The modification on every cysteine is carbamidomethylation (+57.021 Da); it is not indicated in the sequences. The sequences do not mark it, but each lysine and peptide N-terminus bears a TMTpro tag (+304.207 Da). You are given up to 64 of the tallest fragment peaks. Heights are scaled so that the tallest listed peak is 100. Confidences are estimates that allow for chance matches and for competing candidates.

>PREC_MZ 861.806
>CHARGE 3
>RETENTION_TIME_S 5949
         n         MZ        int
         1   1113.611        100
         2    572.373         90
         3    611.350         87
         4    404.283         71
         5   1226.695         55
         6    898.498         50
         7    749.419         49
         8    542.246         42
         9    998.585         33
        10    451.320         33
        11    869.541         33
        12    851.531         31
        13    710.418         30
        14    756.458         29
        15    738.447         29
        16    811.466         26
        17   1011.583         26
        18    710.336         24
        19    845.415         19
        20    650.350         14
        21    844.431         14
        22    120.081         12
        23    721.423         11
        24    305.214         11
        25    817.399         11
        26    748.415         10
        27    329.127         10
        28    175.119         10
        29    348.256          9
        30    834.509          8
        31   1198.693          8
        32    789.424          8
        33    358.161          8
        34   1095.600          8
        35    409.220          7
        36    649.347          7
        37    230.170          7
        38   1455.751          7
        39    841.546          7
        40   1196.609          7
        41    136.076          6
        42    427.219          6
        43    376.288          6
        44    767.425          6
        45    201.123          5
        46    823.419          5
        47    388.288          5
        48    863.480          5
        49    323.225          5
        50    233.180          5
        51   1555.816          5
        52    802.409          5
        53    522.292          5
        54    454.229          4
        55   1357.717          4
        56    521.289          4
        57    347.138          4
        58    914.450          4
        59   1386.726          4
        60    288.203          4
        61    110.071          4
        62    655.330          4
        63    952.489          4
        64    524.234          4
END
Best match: VPAPSIEDICSVLSTVCK
Reliability: 99%
Mods: only the fixed ones | Molecular formula: C100[13C]14H193N23[15N]4O35S2 | Monoisotopic mass: 2582.3945 Da | Explained intensity: 74% | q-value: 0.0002 | Taxon: Rattus norvegicus | Observed mass: 2582.396 Da | Order not shown by the fragments: P2-A3, P4-S5, S11-V12
Peaks accounted for: y1 at 451.320, y2 at 611.350, y3 at 710.418, y4 at 811.466, y5 at 898.498, y6 at 1011.583, y9 at 1357.717, b1 at 404.283, b3 at 572.373, b5 at 756.458, b6 at 869.541, b7 at 998.585, b8 at 1113.611, b9 at 1226.695, b10 at 1386.726, b5-H2O at 738.447, b6-H2O at 851.531, b8-H2O at 1095.600, b11-H2O at 1455.751, a1 at 376.288, a6 at 841.546, a9 at 1198.693, internal SI at 201.123, internal CSV-H2O at 329.127, internal CSV at 347.138, internal IED at 358.161, internal PSIE at 427.219, internal PSIED at 542.246, internal PSIEDI at 655.330, intact tag at 305.214

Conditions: organism=Rattus norvegicus. The sample: material: hippocampus; time: aged (70 weeks old at start); tmt mix: ethanol gavage and water gavage rats; fraction: 14. Protease used: trypsin. Run on Q Exactive HF.